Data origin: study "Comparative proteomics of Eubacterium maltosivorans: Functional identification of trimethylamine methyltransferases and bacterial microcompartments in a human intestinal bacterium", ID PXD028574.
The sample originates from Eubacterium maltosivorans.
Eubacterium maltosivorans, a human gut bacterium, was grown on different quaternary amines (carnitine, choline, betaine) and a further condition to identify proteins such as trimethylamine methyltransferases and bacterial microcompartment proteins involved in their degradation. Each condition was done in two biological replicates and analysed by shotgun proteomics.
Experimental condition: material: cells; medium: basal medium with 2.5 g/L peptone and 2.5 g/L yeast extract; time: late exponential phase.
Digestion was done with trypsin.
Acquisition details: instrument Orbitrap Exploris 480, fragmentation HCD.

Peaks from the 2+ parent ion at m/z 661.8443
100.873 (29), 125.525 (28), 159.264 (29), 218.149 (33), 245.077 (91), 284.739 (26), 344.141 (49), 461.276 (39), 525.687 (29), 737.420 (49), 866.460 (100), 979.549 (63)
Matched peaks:
- y2, 218.149
- y4, 461.276
- y6, 737.420
- y7, 866.460
- y8, 979.549
- b2, 245.077
- b3, 344.141
Proposed sequence: EDVLEYLKDAK
Confidence: confident, 99%
Chemical formula: C59H95N13O21
Matched intensity: 75%
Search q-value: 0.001
Organism: Eubacterium maltosivorans
Observed mass: 1321.674 Da
Stretches of unproven order: E1-D2, Y6-L7, K8-D9, A10-K11